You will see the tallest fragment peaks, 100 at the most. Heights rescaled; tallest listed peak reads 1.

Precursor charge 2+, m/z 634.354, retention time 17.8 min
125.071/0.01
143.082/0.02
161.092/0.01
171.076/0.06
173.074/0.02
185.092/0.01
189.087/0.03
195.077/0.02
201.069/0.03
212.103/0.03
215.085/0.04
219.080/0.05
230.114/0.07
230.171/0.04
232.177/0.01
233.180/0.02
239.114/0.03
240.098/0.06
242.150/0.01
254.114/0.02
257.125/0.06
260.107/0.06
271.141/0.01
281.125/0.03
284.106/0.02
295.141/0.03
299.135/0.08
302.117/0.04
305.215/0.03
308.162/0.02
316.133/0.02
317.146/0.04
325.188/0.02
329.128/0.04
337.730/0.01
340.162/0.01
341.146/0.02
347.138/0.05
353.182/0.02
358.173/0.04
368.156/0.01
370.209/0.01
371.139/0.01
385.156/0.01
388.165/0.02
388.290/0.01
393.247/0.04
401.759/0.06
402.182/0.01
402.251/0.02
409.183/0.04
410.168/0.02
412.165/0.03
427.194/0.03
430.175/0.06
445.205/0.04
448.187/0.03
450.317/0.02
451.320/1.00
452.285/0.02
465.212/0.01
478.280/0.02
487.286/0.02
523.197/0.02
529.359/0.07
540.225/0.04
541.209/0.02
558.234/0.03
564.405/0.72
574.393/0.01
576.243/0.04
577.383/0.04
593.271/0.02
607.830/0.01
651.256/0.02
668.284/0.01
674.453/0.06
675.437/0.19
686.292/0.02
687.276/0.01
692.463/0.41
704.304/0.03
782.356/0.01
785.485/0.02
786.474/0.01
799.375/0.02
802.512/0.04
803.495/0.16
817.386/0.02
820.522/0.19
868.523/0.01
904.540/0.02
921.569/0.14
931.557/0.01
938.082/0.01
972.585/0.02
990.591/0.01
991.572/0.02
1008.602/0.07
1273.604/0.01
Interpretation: GAMSTQQIK(tmtpro)
Confidence in the match: 0.99
Formula: C47[13C]7H95N13[15N]2O17S | Cleavages seen: 6 of 8
Ion assignments: 161.092 [int. ST-CO], 171.076 [int. ST-H2O], 189.087 [int. ST], 201.069 [int. MS-H2O], 212.103 [int. TQ-H2O], 219.080 [int. MS], 230.114 [int. TQ], 242.150 [int. QI], 257.125 [int. QQ], 260.107 [b3], 299.135 [int. STQ-H2O], 305.215 [tag ion], 317.146 [int. STQ], 329.128 [b4-H2O], 340.162 [int. TQQ-H2O], 347.138 [b4], 358.173 [int. TQQ], 370.209 [int. QQI], 402.251 [y4-NH3(2+)], 430.175 [b5-H2O], 445.205 [int. STQQ], 448.187 [b5], 451.320 [y1], 452.285 [y5-H2O(2+)], 558.234 [b6-H2O], 564.405 [y2], 576.243 [b6], 674.453 [y3-H2O], 675.437 [y3-NH3], 686.292 [b7-H2O], 687.276 [b7-NH3], 692.463 [y3], 704.304 [b7], 799.375 [b8-H2O], 802.512 [y4-H2O], 803.495 [y4-NH3], 817.386 [b8], 820.522 [y4], 904.540 [y5-NH3], 921.569 [y5], 990.591 [y6-H2O], 991.572 [y6-NH3], 1008.602 [y6]

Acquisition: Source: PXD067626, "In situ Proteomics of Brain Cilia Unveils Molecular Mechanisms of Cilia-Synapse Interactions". The sample was obtained from Mus musculus. Recorded for this sample: extract: streptavidin-enriched biotinylated proteins; fraction: fraction 7. enzyme=trypsin. Which fragmentation method? HCD.